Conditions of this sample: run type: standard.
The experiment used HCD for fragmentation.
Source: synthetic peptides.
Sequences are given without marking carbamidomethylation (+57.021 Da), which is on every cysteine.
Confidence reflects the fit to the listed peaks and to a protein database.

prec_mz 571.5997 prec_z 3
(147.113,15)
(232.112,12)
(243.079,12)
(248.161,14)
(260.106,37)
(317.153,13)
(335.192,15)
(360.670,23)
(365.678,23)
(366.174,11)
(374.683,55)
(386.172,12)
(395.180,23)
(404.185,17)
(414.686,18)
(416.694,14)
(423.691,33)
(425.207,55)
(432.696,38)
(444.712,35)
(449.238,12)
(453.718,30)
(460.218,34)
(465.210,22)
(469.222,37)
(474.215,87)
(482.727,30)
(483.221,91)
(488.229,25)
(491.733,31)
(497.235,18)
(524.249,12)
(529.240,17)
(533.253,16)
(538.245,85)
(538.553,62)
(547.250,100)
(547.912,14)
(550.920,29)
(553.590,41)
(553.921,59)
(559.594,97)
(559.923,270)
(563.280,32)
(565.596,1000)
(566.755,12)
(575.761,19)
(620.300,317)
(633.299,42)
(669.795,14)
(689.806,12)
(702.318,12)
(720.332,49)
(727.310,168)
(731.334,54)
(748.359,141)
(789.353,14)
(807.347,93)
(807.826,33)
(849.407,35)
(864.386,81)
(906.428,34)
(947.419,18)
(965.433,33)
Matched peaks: y_1 = 147.11, y_2 = 248.16, y_3 = 335.19, y_4 = 449.24, y_5 = 563.28, y_6 = 620.30, y_7 = 748.36, y_7^2+ = 374.68, y_8 = 849.41, y_8^2+ = 425.21, y_9 = 906.43, y_9^2+ = 453.72, y_10^2+ = 497.24, b_5 = 633.30, b_5^2+ = 317.15, b_6 = 720.33, b_6^2+ = 360.67, b_7^2+ = 404.19, b_8 = 864.39, b_8^2+ = 432.70, b_9 = 965.43, b_9^2+ = 483.22, b_10^2+ = 547.25, b_11^2+ = 575.76, b_13^2+ = 689.81, y_7-NH3 = 731.33, y_7-H2O^2+ = 365.68, y_7-NH3^2+ = 366.17, y_8-NH3^2+ = 416.69, y_9-H2O^2+ = 444.71, y_10-H2O^2+ = 488.23, b_6-H2O = 702.32, b_7-H2O = 789.35, b_7-H2O^2+ = 395.18, b_8-H2O^2+ = 423.69, b_9-H2O = 947.42, b_9-H2O^2+ = 474.22, b_10-H2O^2+ = 538.25, b_11-H2O^2+ = 566.76, p-H2O^3+ = 565.60
Interpretation: PRYSESSGTQGNNSTK (99%)
PTMs: none
Mass error: +0.7 ppm
Explained intensity: 70%
Bonds covered: 11 of 15
Precursor neutral mass: 1711.777 Da